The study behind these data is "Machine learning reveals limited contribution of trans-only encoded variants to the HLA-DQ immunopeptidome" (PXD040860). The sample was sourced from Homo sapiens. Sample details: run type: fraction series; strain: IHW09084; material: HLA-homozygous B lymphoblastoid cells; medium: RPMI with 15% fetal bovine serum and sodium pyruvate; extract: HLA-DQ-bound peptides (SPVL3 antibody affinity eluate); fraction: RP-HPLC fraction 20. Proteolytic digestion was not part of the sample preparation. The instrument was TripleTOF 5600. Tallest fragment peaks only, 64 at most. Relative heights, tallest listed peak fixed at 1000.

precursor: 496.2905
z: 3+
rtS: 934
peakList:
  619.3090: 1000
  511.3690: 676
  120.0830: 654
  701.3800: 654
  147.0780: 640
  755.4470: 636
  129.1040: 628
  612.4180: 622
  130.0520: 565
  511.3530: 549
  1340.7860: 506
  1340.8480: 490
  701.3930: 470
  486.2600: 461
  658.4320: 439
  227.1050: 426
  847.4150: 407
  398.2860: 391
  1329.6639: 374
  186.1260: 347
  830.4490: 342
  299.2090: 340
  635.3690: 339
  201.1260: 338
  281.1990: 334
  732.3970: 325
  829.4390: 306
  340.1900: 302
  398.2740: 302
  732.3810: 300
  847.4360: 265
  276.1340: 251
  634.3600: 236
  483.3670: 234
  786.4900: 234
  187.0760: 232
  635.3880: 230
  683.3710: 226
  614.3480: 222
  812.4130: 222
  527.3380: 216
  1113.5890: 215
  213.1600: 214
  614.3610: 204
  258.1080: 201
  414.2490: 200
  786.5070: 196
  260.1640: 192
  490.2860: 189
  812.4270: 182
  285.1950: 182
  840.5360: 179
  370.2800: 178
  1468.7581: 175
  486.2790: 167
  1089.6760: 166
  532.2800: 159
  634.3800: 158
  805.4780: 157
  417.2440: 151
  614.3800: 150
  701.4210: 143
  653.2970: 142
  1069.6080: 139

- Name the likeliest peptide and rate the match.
  1) GKIVIFQSKPEIQ [99%]

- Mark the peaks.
  * 120.0830 = imm(F)
* 130.0520 = y1-NH3
* 147.0780 = y1
* 186.1260 = b2
* 260.1640 = y2
* 281.1990 = b3-H2O
* 299.2090 = b3
* 340.1900 = int(PEI)
* 370.2800 = a4
* 398.2740 = b4
* 483.3670 = a5
* 486.2600 = y4
* 490.2860 = prec-H2O(3+)
* 511.3530 = b5
* 614.3480 = y5
* 614.3610 = b11(2+)
* 658.4320 = b6
* 683.3710 = y6-H2O
* 701.3800 = y6
* 786.4900 = b7
* 812.4130 = y7-NH3
* 829.4390 = y7
* 1340.7860 = b12

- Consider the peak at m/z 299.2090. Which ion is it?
  At m/z 299.2090 the ion is b3, which denotes the first 3 residues (GKI), charge 1+.

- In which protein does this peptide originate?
  Transmembrane protein 59 (TMEM59, Q9BXS4), residues 175 to 187.

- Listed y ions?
  y1, y2, y4, y5, y6 and y7.